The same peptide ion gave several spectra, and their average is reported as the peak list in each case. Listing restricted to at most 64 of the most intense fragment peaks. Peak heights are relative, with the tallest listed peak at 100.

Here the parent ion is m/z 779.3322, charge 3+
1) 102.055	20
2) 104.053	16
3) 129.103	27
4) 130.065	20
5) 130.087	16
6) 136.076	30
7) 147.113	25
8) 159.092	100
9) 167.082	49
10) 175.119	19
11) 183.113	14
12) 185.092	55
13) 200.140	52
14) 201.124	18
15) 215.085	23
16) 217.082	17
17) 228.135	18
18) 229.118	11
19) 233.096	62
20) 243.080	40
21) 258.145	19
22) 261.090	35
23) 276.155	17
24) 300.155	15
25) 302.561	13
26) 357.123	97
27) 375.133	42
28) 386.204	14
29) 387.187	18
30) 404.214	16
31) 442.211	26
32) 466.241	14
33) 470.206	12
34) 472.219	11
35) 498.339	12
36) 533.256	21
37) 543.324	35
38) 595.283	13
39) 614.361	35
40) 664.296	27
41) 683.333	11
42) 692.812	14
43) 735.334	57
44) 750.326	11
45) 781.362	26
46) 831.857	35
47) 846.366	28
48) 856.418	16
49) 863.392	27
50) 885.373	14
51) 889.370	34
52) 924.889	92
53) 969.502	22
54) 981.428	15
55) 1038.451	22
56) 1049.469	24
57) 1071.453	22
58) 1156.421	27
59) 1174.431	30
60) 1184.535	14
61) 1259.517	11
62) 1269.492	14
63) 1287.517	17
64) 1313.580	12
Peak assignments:
102.055,a1
104.053,M immonium
129.103,y1-18
130.087,y1-17
136.076,Y immonium
147.113,y1
159.092,W immonium
200.140,int NI-28
228.135,int NI
233.096,a2
243.080,b2-18
258.145,y2-18
261.090,b2
276.155,y2
300.155,int IAD
357.123,b3-18
375.133,b3
386.204,y3-18
387.187,y3-17
404.214,y3
470.206,b4-18
533.256,y4
664.296,y5
692.812,y11^2
735.334,y6
750.326,y12^2
831.857,y13^2
846.366,y7-17
863.392,y7
889.370,y14^2
924.889,y15^2
981.428,y16^2
1038.451,y17^2
1049.469,y8
1156.421,b10-18
1174.431,b10
1259.517,a11
1287.517,b11
1313.580,y10
Candidate peptides:
#1 EMNIADYDAELWQAMEQEK, carrying a sodium ion in place of a proton (+21.982 Da) at an undetermined site (confident, 99%)
Species: Escherichia coli

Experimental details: The sample analysed here came from Escherichia coli. How were the ions fragmented? By HCD.